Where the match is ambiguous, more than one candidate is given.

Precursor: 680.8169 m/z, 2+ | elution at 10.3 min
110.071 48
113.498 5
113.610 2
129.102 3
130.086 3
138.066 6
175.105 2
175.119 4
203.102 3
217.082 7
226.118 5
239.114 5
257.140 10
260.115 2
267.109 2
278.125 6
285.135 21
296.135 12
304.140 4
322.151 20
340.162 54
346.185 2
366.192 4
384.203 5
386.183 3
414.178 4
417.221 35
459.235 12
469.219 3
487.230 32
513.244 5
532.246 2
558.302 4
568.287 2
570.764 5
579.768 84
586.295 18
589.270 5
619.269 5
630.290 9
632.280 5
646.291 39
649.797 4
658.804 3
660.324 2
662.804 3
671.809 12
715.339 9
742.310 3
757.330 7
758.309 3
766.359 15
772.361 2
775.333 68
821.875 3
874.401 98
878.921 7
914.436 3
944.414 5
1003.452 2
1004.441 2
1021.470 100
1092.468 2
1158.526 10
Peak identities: 175.119 = y1 +R; 346.185 = y3 +GN; 417.221 = y4 +A; 532.246 = y5 +D; 589.270 = y6 +G; 646.291 = y7 +G; 775.333 = y8 +E; 874.401 = y9 +V; 1021.470 = y10 +F; 1158.526 = y11 +H; 579.768 = y11^2; 630.290 = y12^2 +T; 203.102 = b2 +TT; 340.162 = b3 +H; 487.230 = b4 +F; 586.295 = b5 +V; 715.339 = b6 +E; 772.361 = b7 +G; 944.414 = b9 +GD; 757.330 = y8-H2O; 758.309 = y8-NH3; 1003.452 = y10-H2O; 1004.441 = y10-NH3; 570.764 = y11-H2O^2; 322.151 = b3-H2O; 469.219 = b4-H2O; 568.287 = b5-H2O; 175.105 = a2; 459.235 = a4; 558.302 = a5; 671.809 = precursor-H2O^2; 239.114 = int. TH; 257.140 = int. HF-CO; 285.135 = int. HF; 384.203 = int. HFV; 386.183 = int. THF; 513.244 = int. HFVE; 110.071 = Imm-H
Plausible peptides:
  TTHFVEGGDAGNR (confidence 99%)
PTMs: none; Calculated mass: 1359.6167 Da; Bond coverage: 11 of 12; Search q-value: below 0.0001; Source protein: Large ribosomal subunit protein uL30 (Rpl7, P14148); Location: 246-258; Protein's organism: Mus musculus; Precursor neutral mass: 1359.619 Da; Order taken from the database: G11-N12

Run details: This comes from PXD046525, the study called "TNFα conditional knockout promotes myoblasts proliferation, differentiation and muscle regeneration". Source organism: Mus musculus. Experimental condition: material: primary myoblasts; genotype: floxed control (Tnf flox); time: 2 days differentiation; extract: cytoplasmic protein fraction. The digestion used trypsin. Fragmentation by HCD; spectra measured on Orbitrap Exploris 480.